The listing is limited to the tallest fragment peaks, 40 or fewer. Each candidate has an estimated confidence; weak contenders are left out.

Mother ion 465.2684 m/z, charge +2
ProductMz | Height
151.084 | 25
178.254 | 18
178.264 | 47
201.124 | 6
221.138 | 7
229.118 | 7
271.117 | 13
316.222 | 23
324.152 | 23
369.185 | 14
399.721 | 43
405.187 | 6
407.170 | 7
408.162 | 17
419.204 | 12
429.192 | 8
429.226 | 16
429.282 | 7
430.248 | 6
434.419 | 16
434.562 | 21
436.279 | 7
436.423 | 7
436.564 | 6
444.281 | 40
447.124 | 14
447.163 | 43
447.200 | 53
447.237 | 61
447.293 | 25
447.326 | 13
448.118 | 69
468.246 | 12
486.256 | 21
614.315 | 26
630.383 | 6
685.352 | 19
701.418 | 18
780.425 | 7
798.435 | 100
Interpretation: DLASVQALL [near certain]
Calculated mass: 928.5229 Da | Precursor error: -0.8 ppm | Bonds covered: 6 of 8 | Protein match: Spectrin alpha chain, non-erythrocytic 1 (SPTAN1, Q13813) | Species: Homo sapiens | Neutral mass: 928.522 Da | Order not shown by the fragments: D1-L2, S4-V5
Assigned peaks: a2 201.124 | b2 229.118 | y3 316.222 | y4 444.281 | b5-H2O 468.246 | b5 486.256 | b6 614.315 | y6 630.383 | b7 685.352 | y7 701.418 | b8-H2O 780.425 | b8 798.435

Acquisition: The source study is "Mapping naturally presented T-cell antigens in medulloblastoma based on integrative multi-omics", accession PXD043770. Origin (species): Homo sapiens. Recorded for this sample: material: brain tumor tissue; clinical group: medulloblastoma; extract: HLA class I immunoprecipitation (W6/32). Digestion enzyme: none used. These are CID spectra acquired on Orbitrap Fusion Lumos.